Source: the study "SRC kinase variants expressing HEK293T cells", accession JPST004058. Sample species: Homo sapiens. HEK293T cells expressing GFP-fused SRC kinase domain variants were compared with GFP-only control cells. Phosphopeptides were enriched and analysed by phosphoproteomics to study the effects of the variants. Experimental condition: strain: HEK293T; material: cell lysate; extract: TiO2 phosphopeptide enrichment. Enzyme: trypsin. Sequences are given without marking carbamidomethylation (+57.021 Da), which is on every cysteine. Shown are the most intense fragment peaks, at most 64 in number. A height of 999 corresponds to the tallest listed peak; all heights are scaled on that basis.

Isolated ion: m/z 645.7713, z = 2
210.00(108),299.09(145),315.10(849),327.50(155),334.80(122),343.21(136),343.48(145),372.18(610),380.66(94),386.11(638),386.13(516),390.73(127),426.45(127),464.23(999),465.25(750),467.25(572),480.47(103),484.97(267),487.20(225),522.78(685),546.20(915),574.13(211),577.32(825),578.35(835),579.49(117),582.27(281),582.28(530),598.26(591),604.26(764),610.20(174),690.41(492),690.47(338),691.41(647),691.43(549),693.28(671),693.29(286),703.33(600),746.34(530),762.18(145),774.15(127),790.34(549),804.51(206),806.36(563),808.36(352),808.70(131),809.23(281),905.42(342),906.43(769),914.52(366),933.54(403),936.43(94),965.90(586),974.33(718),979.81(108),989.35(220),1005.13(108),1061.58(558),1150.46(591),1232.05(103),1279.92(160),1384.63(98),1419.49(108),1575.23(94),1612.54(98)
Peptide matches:
#1 AAY(+79.97)VLFY(+79.97)QR - 0.99
Modified residues: phosphorylation on Y3 and phosphorylation on Y7 | Monoisotopic mass: 1289.5247 Da | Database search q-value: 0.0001 | Observed mass: 1289.528 Da
Fragment assignments: y3 at 546.20, y4 at 693.28, b3 at 386.11, b5 at 598.26, y5 at 806.36, y6 at 905.42